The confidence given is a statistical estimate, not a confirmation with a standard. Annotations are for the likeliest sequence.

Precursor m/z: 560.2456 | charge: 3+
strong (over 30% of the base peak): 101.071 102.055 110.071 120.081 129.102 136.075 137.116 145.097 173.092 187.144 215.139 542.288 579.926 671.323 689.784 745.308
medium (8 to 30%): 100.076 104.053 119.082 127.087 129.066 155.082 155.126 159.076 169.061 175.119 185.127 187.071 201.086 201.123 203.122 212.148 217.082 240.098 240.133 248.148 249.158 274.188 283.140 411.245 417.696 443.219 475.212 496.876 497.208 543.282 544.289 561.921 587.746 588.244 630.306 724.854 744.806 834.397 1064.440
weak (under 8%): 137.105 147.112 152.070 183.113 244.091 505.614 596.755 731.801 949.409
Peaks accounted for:
175.119  y1 +R
274.188  y2 +V
411.245  y3 +H
542.288  y4 +M
671.323  y5 +E
834.397  y6 +Y
417.696  y6++
949.409  y7 +N(deam)
475.212  y7++
1064.440  y8 +D
596.755  y9++ +Q
689.784  y11++ +GE
173.092  b2 +AT
587.746  y9-H2O++
588.244  y9-NH3++
744.806  y12-H2O++
745.308  y12-NH3++
155.082  b2-H2O
283.140  b3-H2O
145.097  a2
159.076  int. GE-CO
169.061  int. GE-H2O
187.071  int. GE
244.091  int. QD
101.071  imm. Q
102.055  imm. E
104.053  imm. M
110.071  imm. H
136.075  imm. Y
Suggested sequence: ATQGEQDN(deam)YEMHVR (prob. 99%)
Elemental formula: C68H103N21O27S
Calculated mass: 1677.7053 Da
Error: +5.8 ppm
Bond coverage: 11 of 13
Protein match: Mediator of RNA polymerase II transcription subunit 22 (MED22, Q15528)
Observed mass: 1677.715 Da
Order taken from the database: A1-T2, G4-E5

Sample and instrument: The sample was prepared from Homo sapiens. Conditions of this sample: material: prostate tissue (FFPE radical prostatectomy); extract: whole cell protein extract, SAX fractionated; method: Super-SILAC spike-in reference, Q Exactive. Proteolysis: trypsin. Peptides were fragmented with HCD.